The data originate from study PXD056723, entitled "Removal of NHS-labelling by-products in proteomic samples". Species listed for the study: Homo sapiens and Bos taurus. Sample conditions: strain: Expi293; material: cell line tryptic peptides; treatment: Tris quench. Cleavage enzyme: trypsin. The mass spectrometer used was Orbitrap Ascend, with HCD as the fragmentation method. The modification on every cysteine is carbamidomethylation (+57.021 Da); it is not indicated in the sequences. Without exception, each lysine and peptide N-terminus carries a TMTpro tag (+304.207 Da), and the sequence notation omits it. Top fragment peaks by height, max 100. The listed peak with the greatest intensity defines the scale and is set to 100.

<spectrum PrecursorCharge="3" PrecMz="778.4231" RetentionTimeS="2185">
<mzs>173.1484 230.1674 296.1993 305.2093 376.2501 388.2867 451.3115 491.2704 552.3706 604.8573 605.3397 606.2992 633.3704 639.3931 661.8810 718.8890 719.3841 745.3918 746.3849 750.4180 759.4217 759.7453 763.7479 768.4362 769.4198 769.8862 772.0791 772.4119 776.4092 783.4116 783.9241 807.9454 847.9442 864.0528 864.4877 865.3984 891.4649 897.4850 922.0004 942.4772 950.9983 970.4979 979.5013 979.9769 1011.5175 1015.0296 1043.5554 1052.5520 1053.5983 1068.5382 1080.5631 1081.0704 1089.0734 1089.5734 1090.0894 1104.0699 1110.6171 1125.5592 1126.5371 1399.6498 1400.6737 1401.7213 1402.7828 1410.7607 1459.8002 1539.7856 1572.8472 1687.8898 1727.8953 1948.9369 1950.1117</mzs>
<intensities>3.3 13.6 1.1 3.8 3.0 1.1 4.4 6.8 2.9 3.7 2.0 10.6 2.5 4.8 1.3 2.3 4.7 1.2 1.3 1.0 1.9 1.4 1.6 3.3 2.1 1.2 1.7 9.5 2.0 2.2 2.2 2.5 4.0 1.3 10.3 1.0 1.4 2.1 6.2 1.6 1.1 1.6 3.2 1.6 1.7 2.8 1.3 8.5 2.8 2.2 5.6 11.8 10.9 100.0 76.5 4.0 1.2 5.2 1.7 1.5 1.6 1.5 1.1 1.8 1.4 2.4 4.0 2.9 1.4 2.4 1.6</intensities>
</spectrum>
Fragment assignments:
376.2501 → b1
451.3115 → y1
491.2704 → b2
552.3706 → y2
604.8573 → b6^2+
606.2992 → b3
633.3704 → b7^2+
639.3931 → y3
661.8810 → b8^2+
718.8890 → b9^2+
719.3841 → b4
750.4180 → y4-H2O
768.4362 → y4
772.4119 → precursor-H2O^3+
776.4092 → b5
783.4116 → b10^2+
807.9454 → y10^2+
847.9442 → b11^2+
864.4877 → y11^2+
891.4649 → b12^2+
897.4850 → y5
922.0004 → y12^2+
970.4979 → y13-H2O^2+
979.5013 → y13^2+
1011.5175 → y6
1068.5382 → y7
1125.5592 → y8
Shortlist:
#1 ADDLGKGGNEESTK - 99%
Molecular formula: C80[13C]21H168N20[15N]6O35 | Calculated monoisotopic mass: 2332.2692 Da | Backbone bonds with an ion: 13 of 13 | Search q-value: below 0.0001 | Order not fixed by the main ion series: none